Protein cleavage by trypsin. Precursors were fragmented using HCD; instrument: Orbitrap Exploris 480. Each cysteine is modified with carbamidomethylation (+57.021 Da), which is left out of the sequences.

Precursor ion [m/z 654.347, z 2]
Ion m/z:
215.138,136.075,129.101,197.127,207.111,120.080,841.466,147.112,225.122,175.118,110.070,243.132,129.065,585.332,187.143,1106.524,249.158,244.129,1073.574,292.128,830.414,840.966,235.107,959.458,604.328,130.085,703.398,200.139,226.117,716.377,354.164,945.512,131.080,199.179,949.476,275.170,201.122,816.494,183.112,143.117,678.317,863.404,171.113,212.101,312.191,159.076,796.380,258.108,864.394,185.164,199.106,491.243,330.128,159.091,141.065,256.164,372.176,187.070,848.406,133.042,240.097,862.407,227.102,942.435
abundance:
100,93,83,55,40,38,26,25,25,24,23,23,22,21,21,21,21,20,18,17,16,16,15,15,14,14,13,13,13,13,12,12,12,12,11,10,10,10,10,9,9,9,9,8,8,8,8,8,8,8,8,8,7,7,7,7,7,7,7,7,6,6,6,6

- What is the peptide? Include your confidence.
  1. AYGAELVLSEGAK - firm, 99%

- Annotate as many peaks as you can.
  147.11 is y1 | 275.17 is y3 | 491.24 is y5 | 604.33 is y6 | 703.40 is y7 | 945.51 is y9 | 1073.57 is y11 | 235.11 is b2 | 292.13 is b3 | 129.10 is y1-H2O | 130.09 is y1-NH3 | 200.14 is y2-H2O | 201.12 is y2-NH3 | 207.11 is a2 | 240.10 is int(GAE-H2O) | 258.11 is int(GAE) | 136.08 is immonium Y

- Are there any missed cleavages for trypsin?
  No, none.

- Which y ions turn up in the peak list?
  y1, y3, y5, y6, y7, y9 and y11.

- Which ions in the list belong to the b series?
  b2 and b3.

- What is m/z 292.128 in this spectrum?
  The peak at m/z 292.128 comes from b3, that is, the first 3 residues (AYG), charge 1+.